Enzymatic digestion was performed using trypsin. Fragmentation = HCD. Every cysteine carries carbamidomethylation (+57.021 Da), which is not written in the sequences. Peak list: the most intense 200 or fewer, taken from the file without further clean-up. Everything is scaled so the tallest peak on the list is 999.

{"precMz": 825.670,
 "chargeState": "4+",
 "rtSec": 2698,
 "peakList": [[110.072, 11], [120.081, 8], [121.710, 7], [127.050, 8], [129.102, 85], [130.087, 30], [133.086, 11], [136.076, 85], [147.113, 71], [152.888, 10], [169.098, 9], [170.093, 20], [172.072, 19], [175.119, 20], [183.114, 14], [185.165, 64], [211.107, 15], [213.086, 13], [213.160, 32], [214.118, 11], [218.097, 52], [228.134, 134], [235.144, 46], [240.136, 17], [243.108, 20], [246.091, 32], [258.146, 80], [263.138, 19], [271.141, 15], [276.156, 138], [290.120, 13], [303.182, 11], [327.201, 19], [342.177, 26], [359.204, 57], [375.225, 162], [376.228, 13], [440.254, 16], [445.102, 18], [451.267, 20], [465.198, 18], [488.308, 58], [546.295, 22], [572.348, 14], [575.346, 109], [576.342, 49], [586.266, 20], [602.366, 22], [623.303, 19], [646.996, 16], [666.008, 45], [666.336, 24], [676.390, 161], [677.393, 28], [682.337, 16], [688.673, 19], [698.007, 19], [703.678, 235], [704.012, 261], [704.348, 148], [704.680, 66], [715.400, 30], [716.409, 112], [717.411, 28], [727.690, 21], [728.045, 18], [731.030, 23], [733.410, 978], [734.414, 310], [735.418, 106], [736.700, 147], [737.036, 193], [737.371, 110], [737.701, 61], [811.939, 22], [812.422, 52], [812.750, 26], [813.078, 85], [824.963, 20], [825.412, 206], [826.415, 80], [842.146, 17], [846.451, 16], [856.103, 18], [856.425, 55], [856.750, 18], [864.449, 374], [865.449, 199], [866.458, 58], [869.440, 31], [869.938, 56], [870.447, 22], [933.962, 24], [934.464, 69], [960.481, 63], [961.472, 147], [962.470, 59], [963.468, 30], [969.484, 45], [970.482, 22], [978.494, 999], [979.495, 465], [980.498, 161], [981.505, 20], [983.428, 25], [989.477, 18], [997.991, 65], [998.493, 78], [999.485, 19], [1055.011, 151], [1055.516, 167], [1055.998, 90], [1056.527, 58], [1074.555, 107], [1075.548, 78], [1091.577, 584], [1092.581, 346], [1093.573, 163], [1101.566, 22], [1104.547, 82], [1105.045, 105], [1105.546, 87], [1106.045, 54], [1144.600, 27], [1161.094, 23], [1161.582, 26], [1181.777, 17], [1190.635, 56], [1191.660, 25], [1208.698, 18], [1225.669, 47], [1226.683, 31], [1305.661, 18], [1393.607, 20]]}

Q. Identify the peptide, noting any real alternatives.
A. [+42.0106]-KYVAVNLATSHPHYDEAGNVLNMGTSIVEK, probability 99%

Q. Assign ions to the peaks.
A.
* 110.072 = immonium H
* 129.102 = y1-H2O
* 130.087 = y1-NH3
* 136.076 = immonium Y
* 147.113 = y1
* 172.072 = GN internal
* 185.165 = VL-CO internal
* 213.160 = VL internal
* 214.118 = VN internal
* 218.097 = NM-CO internal
* 228.134 = NL internal
* 235.144 = YV-CO internal
* 243.108 = AGN internal
* 246.091 = NM internal
* 258.146 = y2-H2O
* 263.138 = YV internal
* 271.141 = GNV internal
* 276.156 = y2
* 290.120 = MGT internal
* 327.201 = VNL internal
* 342.177 = AGNV internal
* 359.204 = b6^2+
* 375.225 = y3
* 376.228 = y3 isotope
* 451.267 = b8^2+
* 488.308 = y4
* 546.295 = y10^2+
* 575.346 = y5
* 623.303 = b16^3+
* 646.996 = b17^3+
* 676.390 = y6
* 677.393 = y6 isotope
* 715.400 = y7-H2O
* 733.410 = y7
* 734.414 = y7 isotope
* 735.418 = y7 2nd isotope
* 812.422 = b14^2+
* 846.451 = y8-H2O
* 856.425 = b23^3+
* 864.449 = y8
* 865.449 = y8 isotope
* 866.458 = y8 2nd isotope
* 869.938 = b15^2+
* 870.447 = b15^2+ isotope
* 934.464 = b16^2+
* 960.481 = y9-H2O
* 961.472 = y9-NH3
* 962.470 = y9-NH3 isotope
* 963.468 = y9-NH3 2nd isotope
* 978.494 = y9
* 979.495 = y9 isotope
* 980.498 = y9 2nd isotope
* 981.505 = y9 3rd isotope
* 989.477 = y28^3+
* 1074.555 = y10-NH3
* 1091.577 = y10
* 1092.581 = y10 isotope
* 1190.635 = y11

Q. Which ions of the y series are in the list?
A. y1, y2, y3, y4, y5, y6, y7, y8, y9, y10, y11 and y28.

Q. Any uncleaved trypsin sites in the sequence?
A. Yes: after K1 (1 in all).

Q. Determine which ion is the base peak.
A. That peak, m/z 978.494, is y9: the last 9 residues (NMGTSIVEK), charge 1+.